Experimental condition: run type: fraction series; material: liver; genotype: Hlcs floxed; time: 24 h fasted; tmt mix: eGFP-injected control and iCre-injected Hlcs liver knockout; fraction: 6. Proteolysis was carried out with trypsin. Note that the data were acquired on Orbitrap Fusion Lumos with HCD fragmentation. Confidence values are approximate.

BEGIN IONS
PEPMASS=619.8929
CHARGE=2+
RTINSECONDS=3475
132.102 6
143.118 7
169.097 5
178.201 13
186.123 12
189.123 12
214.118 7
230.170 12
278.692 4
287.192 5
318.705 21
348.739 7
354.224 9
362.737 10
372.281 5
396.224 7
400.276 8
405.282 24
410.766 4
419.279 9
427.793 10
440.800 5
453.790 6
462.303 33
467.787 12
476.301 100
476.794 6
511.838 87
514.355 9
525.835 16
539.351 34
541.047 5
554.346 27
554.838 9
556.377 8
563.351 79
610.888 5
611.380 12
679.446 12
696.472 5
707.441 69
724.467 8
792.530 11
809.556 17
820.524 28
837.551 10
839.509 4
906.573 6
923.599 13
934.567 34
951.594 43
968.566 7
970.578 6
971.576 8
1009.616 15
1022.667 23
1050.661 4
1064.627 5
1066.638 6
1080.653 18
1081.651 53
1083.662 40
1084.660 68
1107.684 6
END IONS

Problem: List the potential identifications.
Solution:
* [+229.1629]-GIRPAINVGL | secure

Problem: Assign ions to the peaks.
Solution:
- y1, 132.102
- y2, 189.123
- y8, 839.509
- b1, 287.192
- b2, 400.276
- b3, 556.377
- b5, 724.467
- b5(2+), 362.737
- b6, 837.551
- b6(2+), 419.279
- b7, 951.594
- b7(2+), 476.301
- b8, 1050.661
- b8(2+), 525.835
- b9, 1107.684
- b9(2+), 554.346
- b3-NH3, 539.351
- b5-NH3, 707.441
- b5-NH3(2+), 354.224
- b6-NH3, 820.524
- b6-NH3(2+), 410.766
- b7-NH3, 934.567
- b7-NH3(2+), 467.787
- a2, 372.281
- a5, 696.472
- a6, 809.556
- a7, 923.599
- a8, 1022.667
- precursor-H2O(2+), 610.888
- precursor-NH3(2+), 611.380
- int(PA), 169.097
- int(NV-CO), 186.123
- int(NV), 214.118
- int(PAIN), 396.224
- tag ion, 230.170

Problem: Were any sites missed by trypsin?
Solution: Zero.

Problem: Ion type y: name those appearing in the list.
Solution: y1, y2 and y8.

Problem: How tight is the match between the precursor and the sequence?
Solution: A theoretical m/z of 619.8927 puts the error at +0.2 ppm.